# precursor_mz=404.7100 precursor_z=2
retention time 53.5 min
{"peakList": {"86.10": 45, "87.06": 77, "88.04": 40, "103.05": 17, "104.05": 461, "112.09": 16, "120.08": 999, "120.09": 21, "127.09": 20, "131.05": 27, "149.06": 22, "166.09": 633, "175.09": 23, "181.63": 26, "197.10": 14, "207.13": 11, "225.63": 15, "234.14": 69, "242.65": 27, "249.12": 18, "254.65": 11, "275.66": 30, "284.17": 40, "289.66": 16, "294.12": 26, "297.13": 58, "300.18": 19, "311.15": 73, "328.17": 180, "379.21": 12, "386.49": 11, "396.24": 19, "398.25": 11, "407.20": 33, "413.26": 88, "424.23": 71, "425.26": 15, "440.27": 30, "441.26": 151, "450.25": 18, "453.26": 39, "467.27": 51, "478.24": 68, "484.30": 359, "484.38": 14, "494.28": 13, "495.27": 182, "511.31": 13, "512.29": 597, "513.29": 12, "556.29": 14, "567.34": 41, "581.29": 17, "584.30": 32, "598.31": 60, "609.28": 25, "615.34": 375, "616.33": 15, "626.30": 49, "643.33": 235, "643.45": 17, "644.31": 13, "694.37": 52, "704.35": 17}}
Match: NGRLAMF (confident)
Modified residues: none | Monoisotopic mass: 807.4061 Da | Bonds covered: 5 of 6 | Observed mass: 807.405 Da | Stretches of unproven order: G2-R3
Ion assignments:
166.09	y1
297.13	y2
694.37	y6
328.17	b3
441.26	b4
512.29	b5
643.33	b6
311.15	b3-NH3
424.23	b4-NH3
494.28	b5-H2O
495.27	b5-NH3
626.30	b6-NH3
87.06	a1
300.18	a3
413.26	a4
484.30	a5
615.34	a6
398.25	int(GRLA)
86.10	immonium L/I
104.05	immonium M
112.09	immonium R-NH3
120.08	immonium F

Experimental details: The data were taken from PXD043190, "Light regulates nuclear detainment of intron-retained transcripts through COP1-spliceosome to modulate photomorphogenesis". The sample was prepared from Arabidopsis thaliana. Recorded for this sample: genotype: DCS1 overexpression (YFP tag); treatment: immunoprecipitation bait DCS1 (YFP tag). The protease used was trypsin. Fragment spectra were generated by HCD and measured on Orbitrap Fusion.